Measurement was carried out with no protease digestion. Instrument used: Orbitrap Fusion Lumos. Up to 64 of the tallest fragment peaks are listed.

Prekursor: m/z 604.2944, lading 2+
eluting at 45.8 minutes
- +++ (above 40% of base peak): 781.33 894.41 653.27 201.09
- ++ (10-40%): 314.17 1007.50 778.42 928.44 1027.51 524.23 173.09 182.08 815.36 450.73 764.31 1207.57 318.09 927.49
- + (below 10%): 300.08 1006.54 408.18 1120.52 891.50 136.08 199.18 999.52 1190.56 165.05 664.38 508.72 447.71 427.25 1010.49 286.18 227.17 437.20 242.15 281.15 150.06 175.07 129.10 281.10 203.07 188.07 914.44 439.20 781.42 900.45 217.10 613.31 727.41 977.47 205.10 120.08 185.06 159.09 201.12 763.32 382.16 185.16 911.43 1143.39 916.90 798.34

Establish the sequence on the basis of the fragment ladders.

Taking the precursor at m/z 604.2944 with its charge of 2+, we get a neutral mass of 1206.574 Da.

y fragments, read from the C-terminus, starting with one water and one proton (19.018):
y1 150.06: +131.04 = M
y2 281.10: +131.04 = M
y3 437.20: +156.10 = R
y4 524.23: +87.03 = S
y5 653.27: +129.04 = E
y6 781.33: +128.06 = Q
y7 894.41: +113.08 = L/I
y8 1007.50: +113.09 = L/I
Delta (MH+ - last y): 200.08 = possibly A + E, or C + P (order not shown)

The b series goes from the N-terminus, and its starting value is a proton (1.007):
b2 201.09: +200.08 = possibly A + E (order not shown)
b3 314.17: +113.08 = L/I
b4 427.25: +113.08 = L/I
b 927.49: +500.24 = residues left unassigned
Going from the last b ion to the whole peptide (MH+ minus water): 262.08 = possibly D + F, or D + M(+15.99), or M + M (order not shown)

From these steps alone: [200.08 Da]LLQESRMM. L = Leu or Ile.

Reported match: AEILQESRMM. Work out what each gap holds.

200.08 = AE (calculated 200.080)
Calculated mass 1206.574 Da; observed 1206.574 Da.

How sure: 0.99
Fragment annotation: y6 781.33, y7 894.41, y5 653.27, b2 201.09, b3 314.17, y8 1007.50, y4 524.23, a2 173.09, y6-NH3 764.31, b8 927.49, internal IL-CO 199.18, y7 2+ 447.71, b4 427.25, a3 286.18, internal IL 227.17, y3 437.20, internal LQ 242.15, y1 150.06, y2 281.10, y7-NH3 2+ 439.20, y6-H2O 763.32, y6-H2O 2+ 382.16